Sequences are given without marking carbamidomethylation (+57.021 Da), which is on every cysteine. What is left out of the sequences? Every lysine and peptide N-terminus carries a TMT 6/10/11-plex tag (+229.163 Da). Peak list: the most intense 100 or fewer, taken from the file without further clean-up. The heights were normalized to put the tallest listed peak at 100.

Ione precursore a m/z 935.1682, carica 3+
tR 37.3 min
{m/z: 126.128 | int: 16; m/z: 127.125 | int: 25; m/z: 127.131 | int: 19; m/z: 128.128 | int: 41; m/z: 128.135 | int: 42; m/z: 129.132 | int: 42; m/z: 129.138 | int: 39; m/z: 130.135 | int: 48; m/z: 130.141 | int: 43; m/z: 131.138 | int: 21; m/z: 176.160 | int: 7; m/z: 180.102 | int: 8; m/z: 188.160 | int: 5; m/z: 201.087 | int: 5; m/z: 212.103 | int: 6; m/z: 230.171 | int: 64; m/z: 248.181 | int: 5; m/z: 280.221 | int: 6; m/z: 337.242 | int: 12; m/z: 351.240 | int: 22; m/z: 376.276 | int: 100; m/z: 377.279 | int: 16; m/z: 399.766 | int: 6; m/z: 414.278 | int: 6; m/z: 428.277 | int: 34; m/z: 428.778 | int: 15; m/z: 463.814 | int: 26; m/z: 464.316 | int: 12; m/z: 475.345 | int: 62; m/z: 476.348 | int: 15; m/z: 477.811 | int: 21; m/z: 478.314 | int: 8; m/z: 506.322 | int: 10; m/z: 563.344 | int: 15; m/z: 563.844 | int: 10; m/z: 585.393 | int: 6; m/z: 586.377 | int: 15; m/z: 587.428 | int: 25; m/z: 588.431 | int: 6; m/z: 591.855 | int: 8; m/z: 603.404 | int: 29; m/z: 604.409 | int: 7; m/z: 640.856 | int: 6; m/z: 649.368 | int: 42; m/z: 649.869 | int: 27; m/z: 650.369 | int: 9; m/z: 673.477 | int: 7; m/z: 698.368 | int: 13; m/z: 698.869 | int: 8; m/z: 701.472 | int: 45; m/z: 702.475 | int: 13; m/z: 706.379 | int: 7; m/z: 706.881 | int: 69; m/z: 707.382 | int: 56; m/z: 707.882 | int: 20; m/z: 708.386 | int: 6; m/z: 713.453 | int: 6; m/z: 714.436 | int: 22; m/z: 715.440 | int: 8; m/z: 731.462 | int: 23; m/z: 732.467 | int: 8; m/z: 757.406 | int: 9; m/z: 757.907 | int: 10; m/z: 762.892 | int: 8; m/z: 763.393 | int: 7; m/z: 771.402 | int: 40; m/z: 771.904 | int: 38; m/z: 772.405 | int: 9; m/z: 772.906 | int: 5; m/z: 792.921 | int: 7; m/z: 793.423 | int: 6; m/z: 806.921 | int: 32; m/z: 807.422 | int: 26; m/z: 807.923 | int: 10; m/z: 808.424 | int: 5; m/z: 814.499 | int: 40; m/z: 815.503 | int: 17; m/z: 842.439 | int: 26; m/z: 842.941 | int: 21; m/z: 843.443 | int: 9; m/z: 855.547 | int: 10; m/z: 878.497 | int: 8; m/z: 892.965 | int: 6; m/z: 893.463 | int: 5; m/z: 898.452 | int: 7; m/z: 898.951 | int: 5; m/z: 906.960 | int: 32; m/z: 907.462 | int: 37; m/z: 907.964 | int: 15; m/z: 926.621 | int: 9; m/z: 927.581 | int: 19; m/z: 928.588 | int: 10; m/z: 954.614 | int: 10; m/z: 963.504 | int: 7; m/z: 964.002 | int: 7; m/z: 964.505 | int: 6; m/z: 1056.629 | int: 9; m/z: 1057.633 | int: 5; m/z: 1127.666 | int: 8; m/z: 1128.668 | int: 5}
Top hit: KNPGVGNGDDEAAELM[+15.9949]QQVK
Confidence: high
Molecular formula: C110[13C]12H202N29[15N]3O40S | Mass error: +1.3 ppm | Explained intensity: 93% | Backbone bonds with an ion: 19 of 19 | Order taken from the database: none
What each peak is: reporter ion = 126.128; reporter ion = 127.125; reporter ion = 127.131; reporter ion = 128.128; reporter ion = 128.135; reporter ion = 129.132; reporter ion = 129.138; reporter ion = 130.135; reporter ion = 130.141; reporter ion = 131.138; internal EA = 201.087; internal NP = 212.103; tag ion = 230.171; b2++ = 351.240; y1 = 376.276; y1 isotope = 377.279; b3++ = 399.766; b4++ = 428.277; b4++ isotope = 428.778; y2 = 475.345; y2 isotope = 476.348; b5++ = 477.811; b5++ isotope = 478.314; b6++ = 506.322; b7++ = 563.344; b7++ isotope = 563.844; y3-H2O = 585.393; y3-NH3 = 586.377; b1 = 587.428; b1 isotope = 588.431; b8++ = 591.855; y3 = 603.404; y3 isotope = 604.409; b9-NH3++ = 640.856; b9++ = 649.368; b9++ isotope = 649.869; b9++ 2nd isotope = 650.369; a2 = 673.477; b10-NH3++ = 698.368; b10-NH3++ isotope = 698.869; b2 = 701.472; b2 isotope = 702.475; b10++ = 706.881; b10++ isotope = 707.382; b10++ 2nd isotope = 707.882; b10++ 3rd isotope = 708.386; y4-H2O = 713.453; y4-NH3 = 714.436; y4-NH3 isotope = 715.440; y4 = 731.462; y4 isotope = 732.467; b11-NH3++ = 762.892; b11-NH3++ isotope = 763.393; b11++ = 771.402; b11++ isotope = 771.904; b11++ 2nd isotope = 772.405; b11++ 3rd isotope = 772.906; b12++ = 806.921; b12++ isotope = 807.422; b12++ 2nd isotope = 807.923; b12++ 3rd isotope = 808.424; y5-CH4SO = 814.499; y5-CH4SO isotope = 815.503; b13++ = 842.439; b13++ isotope = 842.941; b13++ 2nd isotope = 843.443; b4 = 855.547; y5 = 878.497; b14-NH3++ = 898.452; b14-NH3++ isotope = 898.951; b14++ = 906.960; b14++ isotope = 907.462; b14++ 2nd isotope = 907.964; a5 = 926.621; y6-CH4SO = 927.581; y6-CH4SO isotope = 928.588; b5 = 954.614; b15++ = 963.504; b15++ isotope = 964.002; b15++ 2nd isotope = 964.505; y7-CH4SO = 1056.629; y7-CH4SO isotope = 1057.633; y8-CH4SO = 1127.666; y8-CH4SO isotope = 1128.668

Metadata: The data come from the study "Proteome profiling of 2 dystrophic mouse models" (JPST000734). The biological source of the sample is Mus musculus. Sample conditions: strain: C57BL/6 background; material: tibialis anterior muscle; health: mixed: healthy and Duchenne muscular dystrophy models; time: 16 weeks of age; multiplexed genotypes: wild type, mdx, mdx52 (3 mice each); fraction: IEF fraction 45. Digested with trypsin. How were the spectra acquired? On Q Exactive, using HCD.